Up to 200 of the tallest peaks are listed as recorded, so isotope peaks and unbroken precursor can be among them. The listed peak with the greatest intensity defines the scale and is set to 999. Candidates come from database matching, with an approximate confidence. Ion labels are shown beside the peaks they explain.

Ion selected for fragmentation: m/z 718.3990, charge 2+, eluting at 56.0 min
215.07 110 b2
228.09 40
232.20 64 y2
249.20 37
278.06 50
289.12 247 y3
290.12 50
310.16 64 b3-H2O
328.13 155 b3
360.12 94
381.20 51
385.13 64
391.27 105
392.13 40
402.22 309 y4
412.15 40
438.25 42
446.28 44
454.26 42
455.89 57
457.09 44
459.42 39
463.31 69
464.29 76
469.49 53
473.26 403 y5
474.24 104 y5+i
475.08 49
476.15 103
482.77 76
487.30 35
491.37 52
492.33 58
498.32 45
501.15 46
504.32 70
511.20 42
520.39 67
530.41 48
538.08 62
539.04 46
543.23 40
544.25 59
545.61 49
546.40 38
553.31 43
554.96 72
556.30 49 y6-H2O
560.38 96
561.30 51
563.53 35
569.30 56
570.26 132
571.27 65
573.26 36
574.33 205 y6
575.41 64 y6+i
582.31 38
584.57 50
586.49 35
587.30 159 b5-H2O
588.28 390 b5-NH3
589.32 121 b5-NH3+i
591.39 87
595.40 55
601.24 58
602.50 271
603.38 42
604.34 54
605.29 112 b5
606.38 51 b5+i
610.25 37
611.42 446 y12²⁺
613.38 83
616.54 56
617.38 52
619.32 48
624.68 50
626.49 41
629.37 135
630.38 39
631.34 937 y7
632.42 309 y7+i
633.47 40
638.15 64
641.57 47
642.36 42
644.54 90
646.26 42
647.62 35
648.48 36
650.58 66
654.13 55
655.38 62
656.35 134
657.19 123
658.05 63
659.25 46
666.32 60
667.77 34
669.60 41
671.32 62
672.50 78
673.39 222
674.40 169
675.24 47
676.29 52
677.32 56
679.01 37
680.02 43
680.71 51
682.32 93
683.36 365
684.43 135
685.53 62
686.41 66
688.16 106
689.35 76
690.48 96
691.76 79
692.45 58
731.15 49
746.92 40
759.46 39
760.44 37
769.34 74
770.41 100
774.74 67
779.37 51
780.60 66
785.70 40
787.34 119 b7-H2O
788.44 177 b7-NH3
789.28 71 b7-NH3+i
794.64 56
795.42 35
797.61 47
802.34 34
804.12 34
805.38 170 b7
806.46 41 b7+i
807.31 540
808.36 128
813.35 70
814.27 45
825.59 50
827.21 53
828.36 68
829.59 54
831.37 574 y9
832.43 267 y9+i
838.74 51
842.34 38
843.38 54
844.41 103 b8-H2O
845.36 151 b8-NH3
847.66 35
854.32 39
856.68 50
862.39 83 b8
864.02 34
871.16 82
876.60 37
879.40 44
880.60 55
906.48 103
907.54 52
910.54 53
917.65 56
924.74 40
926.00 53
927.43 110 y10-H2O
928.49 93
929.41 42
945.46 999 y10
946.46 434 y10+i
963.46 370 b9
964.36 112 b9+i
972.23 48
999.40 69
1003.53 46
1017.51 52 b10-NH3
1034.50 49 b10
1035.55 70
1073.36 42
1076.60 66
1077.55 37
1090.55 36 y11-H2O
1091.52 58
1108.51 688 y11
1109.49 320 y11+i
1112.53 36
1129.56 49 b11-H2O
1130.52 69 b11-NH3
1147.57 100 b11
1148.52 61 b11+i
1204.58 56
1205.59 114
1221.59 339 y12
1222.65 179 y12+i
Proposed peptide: TLLYNLSGTALGGR
Confidence: more likely than not, 80%
Alternatives: TLLYNSLGTALGGR, less likely, 20%

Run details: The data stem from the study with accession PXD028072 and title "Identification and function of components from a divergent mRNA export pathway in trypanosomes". Origin (species): Trypanosoma cruzi Dm28c. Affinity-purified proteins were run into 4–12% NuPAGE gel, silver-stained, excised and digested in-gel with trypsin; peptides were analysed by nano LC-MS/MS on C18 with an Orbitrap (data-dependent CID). Experimental condition: strain: Dm28c; genotype: wild type. For digestion, trypsin was used. Instrument of acquisition: LTQ Orbitrap XL ETD. The fragment scans are low resolution (about ±0.5 m/z).